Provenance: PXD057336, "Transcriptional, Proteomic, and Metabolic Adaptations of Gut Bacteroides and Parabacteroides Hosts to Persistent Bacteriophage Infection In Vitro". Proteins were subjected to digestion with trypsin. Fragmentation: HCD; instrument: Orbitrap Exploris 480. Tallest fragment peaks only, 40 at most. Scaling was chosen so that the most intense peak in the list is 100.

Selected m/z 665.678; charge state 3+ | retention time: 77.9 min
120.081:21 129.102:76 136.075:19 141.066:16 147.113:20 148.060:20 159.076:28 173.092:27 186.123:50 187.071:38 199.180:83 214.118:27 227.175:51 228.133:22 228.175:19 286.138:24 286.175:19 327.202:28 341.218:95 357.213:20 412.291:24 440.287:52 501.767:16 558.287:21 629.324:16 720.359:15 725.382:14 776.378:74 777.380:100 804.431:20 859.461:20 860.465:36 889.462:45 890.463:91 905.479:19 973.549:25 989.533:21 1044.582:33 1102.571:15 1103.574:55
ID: GEVVKPDPNGPTSLYFFK
Reliability: 0.90
PTMs: none
Chemical formula: C94H139N21O27
Calculated monoisotopic mass: 1994.0149 Da
Matched intensity: 21%
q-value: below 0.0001
Residues whose order the peaks leave open: G1-E2, V4-D7, P8-G10, S13-F17
Assigned peaks:
y1: 147.113
y6: 804.431
y7: 905.479
y8++: 501.767
b2: 187.071
b3: 286.138
b7: 725.382
y1-H2O: 129.102
a2: 159.076
F immonium: 120.081
Y immonium: 136.075
Apparently also in the isolation window: IINVLGSDGKLAE (2+), giving y1 148.060, b2 227.175, b3 341.218, b4 440.287, y8 776.378, y9 889.462, y11 1102.571